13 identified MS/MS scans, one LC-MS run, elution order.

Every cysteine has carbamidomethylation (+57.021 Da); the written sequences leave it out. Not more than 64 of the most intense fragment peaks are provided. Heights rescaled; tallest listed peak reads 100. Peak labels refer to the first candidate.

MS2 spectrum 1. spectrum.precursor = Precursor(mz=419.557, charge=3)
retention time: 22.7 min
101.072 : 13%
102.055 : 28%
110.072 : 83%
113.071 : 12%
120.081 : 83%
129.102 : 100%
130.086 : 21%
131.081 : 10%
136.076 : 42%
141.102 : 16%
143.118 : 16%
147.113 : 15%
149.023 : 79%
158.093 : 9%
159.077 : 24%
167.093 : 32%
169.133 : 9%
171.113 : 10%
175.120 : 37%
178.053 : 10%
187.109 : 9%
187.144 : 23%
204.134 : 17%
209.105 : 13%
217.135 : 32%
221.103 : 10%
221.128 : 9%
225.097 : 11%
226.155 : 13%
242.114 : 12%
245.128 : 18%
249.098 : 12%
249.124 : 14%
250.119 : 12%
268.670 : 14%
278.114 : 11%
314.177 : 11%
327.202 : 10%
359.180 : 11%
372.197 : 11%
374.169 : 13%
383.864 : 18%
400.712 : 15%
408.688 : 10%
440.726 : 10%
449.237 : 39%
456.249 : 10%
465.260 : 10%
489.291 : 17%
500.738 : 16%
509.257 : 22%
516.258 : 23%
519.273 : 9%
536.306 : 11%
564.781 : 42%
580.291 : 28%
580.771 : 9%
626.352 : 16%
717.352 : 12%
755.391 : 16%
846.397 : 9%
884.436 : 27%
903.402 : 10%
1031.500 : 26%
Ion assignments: 147.113 is y1+ +K | 489.291 is y3+ +WR | 626.352 is y4+ +H | 755.391 is y5+ +E | 884.436 is y6+ +E | 1031.500 is y7+ +F | 516.258 is y7++ | 564.781 is y8++ +P | 226.155 is b2+ +KP | 129.102 is y1-H2O+ | 130.086 is y1-NH3+ | 374.169 is int(PFE) | 102.055 is Imm-E | 110.072 is Imm-H | 120.081 is Imm-F
Plausible peptides:
- KPFEEHWRK (99%)

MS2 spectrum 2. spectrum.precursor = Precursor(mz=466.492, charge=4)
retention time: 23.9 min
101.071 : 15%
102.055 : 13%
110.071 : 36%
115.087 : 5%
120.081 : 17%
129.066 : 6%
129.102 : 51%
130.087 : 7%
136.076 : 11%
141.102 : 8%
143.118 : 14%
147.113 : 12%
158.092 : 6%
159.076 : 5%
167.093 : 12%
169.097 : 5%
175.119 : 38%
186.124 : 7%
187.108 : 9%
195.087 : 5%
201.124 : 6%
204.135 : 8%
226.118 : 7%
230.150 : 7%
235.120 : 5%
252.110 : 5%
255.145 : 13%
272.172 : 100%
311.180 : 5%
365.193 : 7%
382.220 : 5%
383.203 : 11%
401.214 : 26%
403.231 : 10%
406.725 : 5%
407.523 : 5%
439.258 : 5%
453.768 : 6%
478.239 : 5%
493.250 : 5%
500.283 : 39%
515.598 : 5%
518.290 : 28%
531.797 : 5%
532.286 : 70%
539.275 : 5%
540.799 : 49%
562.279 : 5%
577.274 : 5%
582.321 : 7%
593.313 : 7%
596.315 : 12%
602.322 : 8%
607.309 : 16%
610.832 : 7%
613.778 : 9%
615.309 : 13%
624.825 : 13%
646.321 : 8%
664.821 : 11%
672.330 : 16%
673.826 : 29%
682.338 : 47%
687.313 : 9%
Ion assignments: 175.119 is y1+ +R | 272.172 is y2+ +P | 401.214 is y3+ +E | 500.283 is y4+ +V | 615.309 is y5+ +D | 672.330 is y6+ +G | 311.180 is b3+ +GPR | 439.258 is b8++ | 532.286 is b10++ +GE | 596.315 is b11++ +Q | 624.825 is b12++ +G | 682.338 is b13++ +D | 158.092 is y1-NH3+ | 255.145 is y2-NH3+ | 383.203 is y3-H2O+ | 673.826 is b13-NH3++ | 129.066 is int(AG) | 101.071 is Imm-Q | 102.055 is Imm-E
Plausible peptides:
- GPRPIREAGEQGDVEPR (99%)

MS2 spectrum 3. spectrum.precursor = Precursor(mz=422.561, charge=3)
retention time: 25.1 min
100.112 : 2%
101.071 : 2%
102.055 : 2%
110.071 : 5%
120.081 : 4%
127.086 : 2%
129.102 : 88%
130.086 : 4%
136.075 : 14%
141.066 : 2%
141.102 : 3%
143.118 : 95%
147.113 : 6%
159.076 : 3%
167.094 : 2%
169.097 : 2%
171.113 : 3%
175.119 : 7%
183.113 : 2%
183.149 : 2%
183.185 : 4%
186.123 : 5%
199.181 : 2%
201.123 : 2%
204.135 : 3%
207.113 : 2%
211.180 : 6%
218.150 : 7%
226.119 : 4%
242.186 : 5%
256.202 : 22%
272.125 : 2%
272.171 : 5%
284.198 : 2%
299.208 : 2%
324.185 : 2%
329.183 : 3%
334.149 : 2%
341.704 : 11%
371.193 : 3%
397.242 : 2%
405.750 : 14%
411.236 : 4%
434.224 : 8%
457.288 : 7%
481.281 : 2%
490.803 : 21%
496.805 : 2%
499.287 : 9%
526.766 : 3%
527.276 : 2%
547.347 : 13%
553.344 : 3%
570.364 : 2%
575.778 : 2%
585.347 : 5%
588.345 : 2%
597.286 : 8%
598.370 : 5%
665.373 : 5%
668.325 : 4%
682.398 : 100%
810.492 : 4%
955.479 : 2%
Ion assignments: 147.113 is y1+ +K | 218.150 is y2+ +A | 434.224 is y4+ +SE | 597.286 is y5+ +Y | 668.325 is y6+ +A | 499.287 is b5+ | 129.102 is y1-H2O+ | 130.086 is y1-NH3+ | 201.123 is y2-NH3+ | 329.183 is y3-H2O+ | 481.281 is b5-H2O+ | 102.055 is Imm-E | 136.075 is Imm-Y
Plausible peptides:
- KVVGDVAYSEAK (90%)

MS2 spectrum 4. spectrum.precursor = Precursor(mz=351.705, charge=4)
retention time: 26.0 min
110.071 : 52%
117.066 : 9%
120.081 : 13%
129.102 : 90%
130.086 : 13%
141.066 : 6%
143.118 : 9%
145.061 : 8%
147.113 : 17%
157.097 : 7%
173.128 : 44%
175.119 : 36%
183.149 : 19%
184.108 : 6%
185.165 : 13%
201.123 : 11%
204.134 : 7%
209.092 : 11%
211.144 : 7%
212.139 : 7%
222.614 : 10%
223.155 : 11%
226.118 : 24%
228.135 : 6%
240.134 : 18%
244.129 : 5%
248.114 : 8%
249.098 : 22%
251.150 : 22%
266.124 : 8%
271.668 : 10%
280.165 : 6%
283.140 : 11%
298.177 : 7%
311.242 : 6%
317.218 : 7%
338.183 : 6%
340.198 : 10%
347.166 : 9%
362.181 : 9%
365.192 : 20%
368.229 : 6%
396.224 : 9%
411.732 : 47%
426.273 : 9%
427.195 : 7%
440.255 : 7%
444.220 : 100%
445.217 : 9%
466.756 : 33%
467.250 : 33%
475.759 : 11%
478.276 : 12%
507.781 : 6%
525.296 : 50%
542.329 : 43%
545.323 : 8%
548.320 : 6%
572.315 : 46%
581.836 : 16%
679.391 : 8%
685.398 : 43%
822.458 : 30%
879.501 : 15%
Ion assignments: 147.113 is y1+ +K | 317.218 is y3+ +GI | 542.329 is y5+ +PQ | 271.668 is y5++ | 679.391 is y6+ +H | 340.198 is y6++ | 879.501 is y8+ +SI | 440.255 is y8++ | 545.323 is y10++ +PL | 129.102 is y1-H2O+ | 130.086 is y1-NH3+ | 280.165 is int(PLS-H2O) | 283.140 is int(PQG) | 298.177 is int(PLS) | 338.183 is int(SIH) | 396.224 is int(PQGI) | 426.273 is int(KPLS) | 548.320 is int(PLSIH) | 110.071 is Imm-H
Plausible peptides:
- ADKPLSIHPQGIK (99%)
Another precursor seems to contribute: VGSLVQHLKPGDR [z=4] - 157.097 is b2+ | 175.119 is y1+ | 244.129 is b3+ | 347.166 is y3+ | 444.220 is y4+ | 572.315 is y5+ | 685.398 is y6+ | 822.458 is y7+

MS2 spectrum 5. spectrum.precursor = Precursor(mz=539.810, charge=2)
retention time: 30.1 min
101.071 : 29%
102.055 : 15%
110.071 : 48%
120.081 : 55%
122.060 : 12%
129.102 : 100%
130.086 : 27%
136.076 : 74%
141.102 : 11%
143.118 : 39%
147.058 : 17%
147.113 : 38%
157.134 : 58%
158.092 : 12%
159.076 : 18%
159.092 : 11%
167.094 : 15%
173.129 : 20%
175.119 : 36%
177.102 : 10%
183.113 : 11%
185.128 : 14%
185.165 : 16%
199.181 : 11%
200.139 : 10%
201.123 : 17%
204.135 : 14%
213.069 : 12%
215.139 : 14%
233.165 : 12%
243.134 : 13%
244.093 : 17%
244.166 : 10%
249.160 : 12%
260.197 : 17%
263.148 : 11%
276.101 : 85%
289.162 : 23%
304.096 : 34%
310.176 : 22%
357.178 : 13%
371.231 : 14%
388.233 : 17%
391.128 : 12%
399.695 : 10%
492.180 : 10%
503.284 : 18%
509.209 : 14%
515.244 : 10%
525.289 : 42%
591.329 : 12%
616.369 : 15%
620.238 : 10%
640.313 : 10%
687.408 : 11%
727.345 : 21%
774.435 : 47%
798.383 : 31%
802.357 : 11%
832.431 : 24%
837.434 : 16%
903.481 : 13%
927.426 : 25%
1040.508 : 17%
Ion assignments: 147.113 is y1+ +K | 310.176 is y2+ +Y | 837.434 is y7+ | 129.102 is y1-H2O+ | 130.086 is y1-NH3+ | 102.055 is Imm-E | 136.076 is Imm-Y
Plausible peptides:
- KILELGDYK (90%)
Another precursor seems to contribute: ALQDAGHQVTVLEASDHVGGR [z=4] - 175.119 is y1+ | 185.128 is b2+ | 289.162 is y3+ | 388.233 is y4+ | 525.289 is y5+ | 640.313 is y6+ | 727.345 is y7+ | 798.383 is y8+ | 927.426 is y9+ | 1040.508 is y10+

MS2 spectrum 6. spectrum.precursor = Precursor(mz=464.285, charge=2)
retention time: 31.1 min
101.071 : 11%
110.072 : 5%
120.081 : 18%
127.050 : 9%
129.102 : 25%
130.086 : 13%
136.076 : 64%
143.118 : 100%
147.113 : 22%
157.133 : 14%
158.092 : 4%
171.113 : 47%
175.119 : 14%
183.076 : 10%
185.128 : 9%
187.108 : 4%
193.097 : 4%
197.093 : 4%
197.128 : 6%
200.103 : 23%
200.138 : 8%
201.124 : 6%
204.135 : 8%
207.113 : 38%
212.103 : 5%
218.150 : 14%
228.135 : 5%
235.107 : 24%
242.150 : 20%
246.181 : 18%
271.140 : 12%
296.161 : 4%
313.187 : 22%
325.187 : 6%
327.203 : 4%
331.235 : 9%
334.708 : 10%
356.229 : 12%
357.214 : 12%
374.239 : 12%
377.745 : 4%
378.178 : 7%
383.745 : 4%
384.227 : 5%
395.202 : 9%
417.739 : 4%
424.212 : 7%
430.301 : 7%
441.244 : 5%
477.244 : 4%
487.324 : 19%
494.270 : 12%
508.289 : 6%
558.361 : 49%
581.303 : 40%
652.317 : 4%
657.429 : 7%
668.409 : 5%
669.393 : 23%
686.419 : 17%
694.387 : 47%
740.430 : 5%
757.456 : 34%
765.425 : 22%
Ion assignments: 147.113 is y1+ +K | 246.181 is y2+ +V | 374.239 is y3+ +Q | 487.324 is y4+ +L | 558.361 is y5+ +A | 686.419 is y6+ +Q | 757.456 is y7+ +A | 171.113 is b2+ +GL | 242.150 is b3+ +A | 441.244 is b5+ +QA | 129.102 is y1-H2O+ | 130.086 is y1-NH3+ | 356.229 is y3-H2O+ | 357.214 is y3-NH3+ | 669.393 is y6-NH3+ | 740.430 is y7-NH3+ | 143.118 is a2+ | 157.133 is int(LA-CO) | 185.128 is int(LA) | 200.103 is int(AQ) | 200.138 is int(QV-CO) | 228.135 is int(QV) | 271.140 is int(AQA) | 313.187 is int(LAQ) | 101.071 is Imm-Q
Plausible peptides:
- GLAQALQVK (99%)
Another precursor seems to contribute: YALSVGYR [z=2] - 175.119 is y1+ | 235.107 is b2+ | 395.202 is y3+ | 494.270 is y4+ | 581.303 is y5+ | 694.387 is y6+ | 765.425 is y7+

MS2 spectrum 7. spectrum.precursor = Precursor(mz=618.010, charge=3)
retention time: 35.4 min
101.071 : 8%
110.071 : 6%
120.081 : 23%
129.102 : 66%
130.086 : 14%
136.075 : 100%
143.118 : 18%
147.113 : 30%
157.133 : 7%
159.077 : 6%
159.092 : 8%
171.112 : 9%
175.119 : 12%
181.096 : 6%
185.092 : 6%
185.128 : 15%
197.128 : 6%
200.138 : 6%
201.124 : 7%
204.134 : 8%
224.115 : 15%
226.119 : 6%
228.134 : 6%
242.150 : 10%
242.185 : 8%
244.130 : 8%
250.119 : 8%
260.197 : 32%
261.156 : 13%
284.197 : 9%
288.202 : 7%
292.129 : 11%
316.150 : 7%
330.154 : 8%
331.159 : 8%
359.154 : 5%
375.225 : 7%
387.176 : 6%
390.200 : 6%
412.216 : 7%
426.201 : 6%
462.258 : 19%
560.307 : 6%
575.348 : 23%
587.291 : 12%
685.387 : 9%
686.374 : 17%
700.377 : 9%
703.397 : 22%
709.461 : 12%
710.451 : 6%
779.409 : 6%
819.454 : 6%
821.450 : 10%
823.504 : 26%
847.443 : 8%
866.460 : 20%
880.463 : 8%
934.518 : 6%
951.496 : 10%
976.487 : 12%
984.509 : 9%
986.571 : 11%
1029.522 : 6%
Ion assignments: 147.113 is y1+ +K | 260.197 is y2+ +I | 375.225 is y3+ +D | 462.258 is y4+ +S | 703.397 is y6+ +QI | 866.460 is y7+ +Y | 1029.522 is y8+ +Y | 171.112 is b2+ +LG | 284.197 is b3+ +I | 709.461 is b7+ | 823.504 is b8+ +N | 986.571 is b9+ +Y | 129.102 is y1-H2O+ | 130.086 is y1-NH3+ | 242.185 is y2-H2O+ | 685.387 is y6-H2O+ | 686.374 is y6-NH3+ | 143.118 is a2+ | 185.092 is int(PS) | 200.138 is int(IN-CO) | 201.124 is int(SI) | 228.134 is int(IN) | 242.150 is int(QI) | 292.129 is int(YQ) | 316.150 is int(ISD) | 412.216 is int(PSIN) | 101.071 is Imm-Q | 136.075 is Imm-Y
Plausible peptides:
- LGIKPSINYYQISDIK (99%)
Another precursor seems to contribute: RAPFDLFENK [z=2] - 261.156 is y2+ | 390.200 is y3+ | 587.291 is b5+ | 700.377 is b6+ | 847.443 is b7+ | 976.487 is b8+

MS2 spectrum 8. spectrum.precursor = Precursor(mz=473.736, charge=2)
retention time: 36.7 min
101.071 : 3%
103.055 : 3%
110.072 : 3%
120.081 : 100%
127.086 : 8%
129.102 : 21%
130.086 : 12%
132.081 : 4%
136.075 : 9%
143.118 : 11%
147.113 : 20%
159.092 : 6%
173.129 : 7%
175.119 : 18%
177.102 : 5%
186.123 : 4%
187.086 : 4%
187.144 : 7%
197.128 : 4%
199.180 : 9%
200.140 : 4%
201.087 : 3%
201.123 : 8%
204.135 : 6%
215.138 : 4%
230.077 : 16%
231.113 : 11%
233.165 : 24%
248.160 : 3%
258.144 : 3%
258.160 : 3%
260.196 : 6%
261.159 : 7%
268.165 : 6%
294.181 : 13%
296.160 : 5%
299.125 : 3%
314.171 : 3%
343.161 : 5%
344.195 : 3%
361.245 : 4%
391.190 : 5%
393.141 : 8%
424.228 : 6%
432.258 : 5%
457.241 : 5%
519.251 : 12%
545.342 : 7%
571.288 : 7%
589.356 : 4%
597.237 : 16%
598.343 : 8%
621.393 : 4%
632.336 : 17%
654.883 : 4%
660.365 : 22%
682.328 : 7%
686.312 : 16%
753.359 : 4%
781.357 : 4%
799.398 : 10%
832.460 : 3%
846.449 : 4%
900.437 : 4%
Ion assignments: 147.113 is y1+ +K | 294.181 is y2+ +F | 457.241 is y3+ +Y | 571.288 is y4+ +N | 686.312 is y5+ +D | 799.398 is y6+ +L | 261.159 is b2+ +FL | 129.102 is y1-H2O+ | 130.086 is y1-NH3+ | 233.165 is a2+ | 343.161 is int(LDN) | 393.141 is int(DNY) | 120.081 is Imm-F | 136.075 is Imm-Y
Plausible peptides:
- FLDNYFK (99%)

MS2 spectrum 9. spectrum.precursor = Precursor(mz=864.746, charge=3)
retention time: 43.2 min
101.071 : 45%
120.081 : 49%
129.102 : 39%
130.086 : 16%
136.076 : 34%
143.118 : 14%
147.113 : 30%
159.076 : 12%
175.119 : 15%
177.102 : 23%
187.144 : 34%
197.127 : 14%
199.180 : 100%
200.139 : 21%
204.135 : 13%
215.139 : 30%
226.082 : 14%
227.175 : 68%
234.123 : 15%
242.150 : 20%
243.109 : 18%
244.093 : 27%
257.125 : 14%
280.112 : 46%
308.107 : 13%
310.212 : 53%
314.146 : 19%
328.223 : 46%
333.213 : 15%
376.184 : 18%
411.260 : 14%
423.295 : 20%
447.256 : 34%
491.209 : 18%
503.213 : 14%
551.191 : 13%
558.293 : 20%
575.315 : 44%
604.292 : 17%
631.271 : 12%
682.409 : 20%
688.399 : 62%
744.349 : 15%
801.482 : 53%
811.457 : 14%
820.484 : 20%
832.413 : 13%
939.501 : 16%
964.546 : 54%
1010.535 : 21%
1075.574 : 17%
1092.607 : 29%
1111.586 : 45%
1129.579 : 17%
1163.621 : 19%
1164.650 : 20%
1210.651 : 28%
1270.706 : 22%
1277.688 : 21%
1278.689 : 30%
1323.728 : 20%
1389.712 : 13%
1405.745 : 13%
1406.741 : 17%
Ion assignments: 175.119 is y1+ +R | 682.409 is y6+ | 939.501 is y8+ +QE | 1010.535 is y9+ +A | 1111.586 is y10+ +T | 1210.651 is y11+ +V | 1323.728 is y12+ +L | 308.107 is b2+ +CF | 551.191 is b4+ +QD | 280.112 is a2+ | 101.071 is Imm-Q | 120.081 is Imm-F | 136.076 is Imm-Y
Plausible peptides:
- CFQDPEYESILVTAQEGLHISR (90%)

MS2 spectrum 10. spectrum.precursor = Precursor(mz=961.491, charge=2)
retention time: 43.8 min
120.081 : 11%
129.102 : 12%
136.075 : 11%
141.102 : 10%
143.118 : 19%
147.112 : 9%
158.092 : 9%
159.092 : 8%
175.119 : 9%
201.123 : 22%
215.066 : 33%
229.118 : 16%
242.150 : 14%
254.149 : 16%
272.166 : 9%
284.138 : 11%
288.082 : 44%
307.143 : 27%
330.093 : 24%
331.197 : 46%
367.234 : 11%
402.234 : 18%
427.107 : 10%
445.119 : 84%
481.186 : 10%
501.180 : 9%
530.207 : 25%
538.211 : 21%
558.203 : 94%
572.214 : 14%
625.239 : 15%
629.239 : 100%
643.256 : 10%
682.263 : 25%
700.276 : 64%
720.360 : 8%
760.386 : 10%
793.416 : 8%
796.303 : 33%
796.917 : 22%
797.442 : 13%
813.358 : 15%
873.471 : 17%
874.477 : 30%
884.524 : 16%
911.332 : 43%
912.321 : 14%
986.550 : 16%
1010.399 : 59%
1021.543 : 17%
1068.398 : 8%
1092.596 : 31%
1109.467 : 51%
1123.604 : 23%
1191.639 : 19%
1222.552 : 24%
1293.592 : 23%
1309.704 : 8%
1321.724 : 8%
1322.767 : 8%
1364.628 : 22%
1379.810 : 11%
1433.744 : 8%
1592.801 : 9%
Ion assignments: 147.112 is y1+ +K | 331.197 is y3+ +PS | 402.234 is y4+ +A | 760.386 is y7+ +TQE | 873.471 is y8+ +I | 986.550 is y9+ +I | 1123.604 is y10+ +H | 1309.704 is y11+ +W | 1592.801 is y13+ +PW | 796.917 is y13++ | 229.118 is b2+ +DI | 129.102 is y1-H2O+ | 201.123 is a2+ | 159.092 is Imm-W
Plausible peptides:
- DITPWWHIITQEAPSK (99%)

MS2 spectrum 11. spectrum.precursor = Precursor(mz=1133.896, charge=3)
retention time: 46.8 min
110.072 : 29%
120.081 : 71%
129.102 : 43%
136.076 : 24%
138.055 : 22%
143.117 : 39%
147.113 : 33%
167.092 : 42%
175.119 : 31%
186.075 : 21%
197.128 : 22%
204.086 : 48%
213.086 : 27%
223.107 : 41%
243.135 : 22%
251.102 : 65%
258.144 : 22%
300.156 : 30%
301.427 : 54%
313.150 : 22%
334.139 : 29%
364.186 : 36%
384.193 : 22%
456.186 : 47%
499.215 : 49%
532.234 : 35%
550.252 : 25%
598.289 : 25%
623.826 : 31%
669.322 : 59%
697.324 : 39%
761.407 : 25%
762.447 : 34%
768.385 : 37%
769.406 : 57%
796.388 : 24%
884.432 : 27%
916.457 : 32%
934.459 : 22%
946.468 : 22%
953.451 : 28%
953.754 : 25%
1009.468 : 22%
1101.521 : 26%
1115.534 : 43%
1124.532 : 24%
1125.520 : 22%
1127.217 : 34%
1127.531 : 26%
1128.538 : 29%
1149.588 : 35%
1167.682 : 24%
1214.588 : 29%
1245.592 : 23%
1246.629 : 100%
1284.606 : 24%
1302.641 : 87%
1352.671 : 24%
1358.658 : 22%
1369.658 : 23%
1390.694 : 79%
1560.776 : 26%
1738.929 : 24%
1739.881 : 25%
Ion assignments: 175.119 is y1+ +R | 769.406 is y6+ | 884.432 is y7+ +D | 1149.588 is y10+ +PPA | 1246.629 is y11+ +P | 623.826 is y11++ | 1390.694 is y13+ +SG | 1560.776 is y15+ +AV | 1302.641 is y25++ | 251.102 is b2+ +SY | 364.186 is b3+ +I | 550.252 is b5+ +EG | 697.324 is b6+ +F | 796.388 is b7+ +V | 1245.592 is y24-NH3++ | 532.234 is b5-H2O+ | 223.107 is a2+ | 669.322 is a6+ | 197.128 is int(VP) | 243.135 is int(IE) | 258.144 is int(AVS) | 300.156 is int(IEG) | 313.150 is int(PSQ) | 334.139 is int(EGF) | 499.215 is int(PSQAD) | 110.072 is Imm-H | 120.081 is Imm-F | 136.076 is Imm-Y
Plausible peptides:
- SYIEGFVPSQADVAVFEAVSGPPPADLCHALR (90%)

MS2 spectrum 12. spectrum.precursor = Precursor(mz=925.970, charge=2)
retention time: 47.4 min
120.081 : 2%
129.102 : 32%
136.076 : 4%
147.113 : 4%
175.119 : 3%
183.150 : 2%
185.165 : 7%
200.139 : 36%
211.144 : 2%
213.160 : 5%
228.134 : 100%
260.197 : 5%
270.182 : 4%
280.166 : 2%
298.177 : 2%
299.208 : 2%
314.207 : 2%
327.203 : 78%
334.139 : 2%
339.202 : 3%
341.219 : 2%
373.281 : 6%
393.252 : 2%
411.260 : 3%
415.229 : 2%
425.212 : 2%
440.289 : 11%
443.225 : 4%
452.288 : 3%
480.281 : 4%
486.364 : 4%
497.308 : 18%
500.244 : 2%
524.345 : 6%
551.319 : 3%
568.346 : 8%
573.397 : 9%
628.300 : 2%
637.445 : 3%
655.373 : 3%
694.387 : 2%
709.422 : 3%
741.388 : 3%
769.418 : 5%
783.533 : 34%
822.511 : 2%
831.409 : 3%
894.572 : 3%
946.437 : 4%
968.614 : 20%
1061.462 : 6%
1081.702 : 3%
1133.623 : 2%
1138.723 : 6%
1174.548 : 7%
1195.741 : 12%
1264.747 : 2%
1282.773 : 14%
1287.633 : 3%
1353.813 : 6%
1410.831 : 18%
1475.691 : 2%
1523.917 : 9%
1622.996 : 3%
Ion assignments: 175.119 is y1+ +R | 831.409 is y6+ | 946.437 is y7+ +D | 1061.462 is y8+ +D | 1174.548 is y9+ +I | 1287.633 is y10+ +L | 213.160 is b2+ +LV | 185.165 is a2+ | 136.076 is Imm-Y
Plausible peptides:
- LVYSTLIDDLNQWDR (90%)

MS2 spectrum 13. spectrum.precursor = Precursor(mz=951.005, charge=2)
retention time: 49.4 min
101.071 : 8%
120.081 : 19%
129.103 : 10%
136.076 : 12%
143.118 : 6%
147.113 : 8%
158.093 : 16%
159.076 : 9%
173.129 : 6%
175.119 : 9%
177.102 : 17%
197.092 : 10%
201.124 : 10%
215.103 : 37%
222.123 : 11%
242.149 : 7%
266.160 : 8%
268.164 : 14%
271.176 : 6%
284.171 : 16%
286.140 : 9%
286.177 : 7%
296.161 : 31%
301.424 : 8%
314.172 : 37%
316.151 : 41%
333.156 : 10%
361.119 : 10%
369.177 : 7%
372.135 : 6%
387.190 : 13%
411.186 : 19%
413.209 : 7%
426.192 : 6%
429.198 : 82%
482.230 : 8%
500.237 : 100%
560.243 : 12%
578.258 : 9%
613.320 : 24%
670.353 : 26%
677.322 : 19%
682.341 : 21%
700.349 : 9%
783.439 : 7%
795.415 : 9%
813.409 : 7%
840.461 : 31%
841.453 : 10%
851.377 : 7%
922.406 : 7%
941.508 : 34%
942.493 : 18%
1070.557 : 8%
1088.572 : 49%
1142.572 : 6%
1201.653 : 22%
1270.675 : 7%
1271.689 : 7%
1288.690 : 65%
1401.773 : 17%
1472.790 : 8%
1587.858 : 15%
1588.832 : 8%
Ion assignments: 147.113 is y1+ +K | 284.171 is y2+ +H | 413.209 is y3+ +E | 670.353 is y6+ +GLS | 783.439 is y7+ +L | 840.461 is y8+ +G | 941.508 is y9+ +T | 1088.572 is y10+ +F | 1201.653 is y11+ +L | 1472.790 is y14+ +ALS | 1587.858 is y15+ +D | 215.103 is b2+ +(ac)-AT | 314.172 is b3+ +V | 429.198 is b4+ +D | 500.237 is b5+ +A | 613.320 is b6+ +L | 700.349 is b7+ +S | 1288.690 is b13+ | 1401.773 is b14+ +L | 129.103 is y1-H2O+ | 266.160 is y2-H2O+ | 1070.557 is y10-H2O+ | 197.092 is b2-H2O+ | 296.161 is b3-H2O+ | 411.186 is b4-H2O+ | 482.230 is b5-H2O+ | 682.341 is b7-H2O+ | 795.415 is b8-H2O+ | 1270.675 is b13-H2O+ | 286.177 is a3+ | 942.493 is parent-NH3++ | 159.076 is int(TG) | 173.129 is int(TV-CO) | 201.124 is int(TV) | 286.140 is int(VDA) | 316.151 is int(TVD) | 387.190 is int(TVDA) | 120.081 is Imm-F | 1271.689 is b13-H2O+ isotope
Plausible peptides:
- (ac)-ATVDALSLFTGLGLSEHK (99%)

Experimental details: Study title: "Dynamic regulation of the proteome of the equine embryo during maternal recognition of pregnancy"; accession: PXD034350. Sample organism: Equus caballus. The study examines how the proteome and transcriptome of the equine embryo change during maternal recognition of pregnancy. Embryos were collected by uterine flushing from mares on days 10 to 13 after ovulation, and proteins were compared mainly between small (≤5 mm) and large (≥7 mm) embryos. Sample details: material: embryo (conceptus). Protein digestion was performed with trypsin. Note that the data were acquired on Q Exactive HF with HCD fragmentation.